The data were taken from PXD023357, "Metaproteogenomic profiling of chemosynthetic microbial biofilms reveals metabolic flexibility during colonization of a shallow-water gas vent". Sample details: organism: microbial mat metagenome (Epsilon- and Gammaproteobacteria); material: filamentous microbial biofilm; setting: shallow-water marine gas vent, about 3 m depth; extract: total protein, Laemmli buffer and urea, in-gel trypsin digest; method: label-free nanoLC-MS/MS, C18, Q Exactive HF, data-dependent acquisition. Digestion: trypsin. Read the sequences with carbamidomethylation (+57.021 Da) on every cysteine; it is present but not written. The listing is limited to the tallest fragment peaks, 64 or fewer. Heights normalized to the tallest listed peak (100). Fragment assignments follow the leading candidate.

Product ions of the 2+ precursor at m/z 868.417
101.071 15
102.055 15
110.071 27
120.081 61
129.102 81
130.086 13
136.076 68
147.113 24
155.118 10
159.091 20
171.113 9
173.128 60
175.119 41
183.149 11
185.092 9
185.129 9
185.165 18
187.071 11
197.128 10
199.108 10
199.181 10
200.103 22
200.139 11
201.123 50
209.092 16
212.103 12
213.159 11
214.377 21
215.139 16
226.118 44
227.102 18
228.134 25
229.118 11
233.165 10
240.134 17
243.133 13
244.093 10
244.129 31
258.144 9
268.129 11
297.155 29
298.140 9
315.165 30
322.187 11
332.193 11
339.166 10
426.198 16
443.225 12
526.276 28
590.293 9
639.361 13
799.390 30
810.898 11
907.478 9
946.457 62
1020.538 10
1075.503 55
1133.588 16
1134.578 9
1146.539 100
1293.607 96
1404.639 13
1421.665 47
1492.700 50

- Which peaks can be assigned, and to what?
  175.119 y1; 322.187 y2; 526.276 y4; 639.361 y5; 799.390 y6; 946.457 y7; 1075.503 y8; 1146.539 y9; 1293.607 y10; 1421.665 y11; 1492.700 y12; 810.898 y13 2+; 244.129 b2; 315.165 b3; 443.225 b4; 590.293 b5; 1404.639 y11-NH3; 226.118 b2-H2O; 227.102 b2-NH3; 297.155 b3-H2O; 298.140 b3-NH3; 426.198 b4-NH3; 171.113 int IG; 200.103 int AQ; 200.139 int KA; 101.071 immonium Q; 102.055 immonium E; 120.081 immonium F

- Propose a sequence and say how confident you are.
  DKAQFAEFCIGFFR
Certainty: confident, 99%
Competing matches: n/a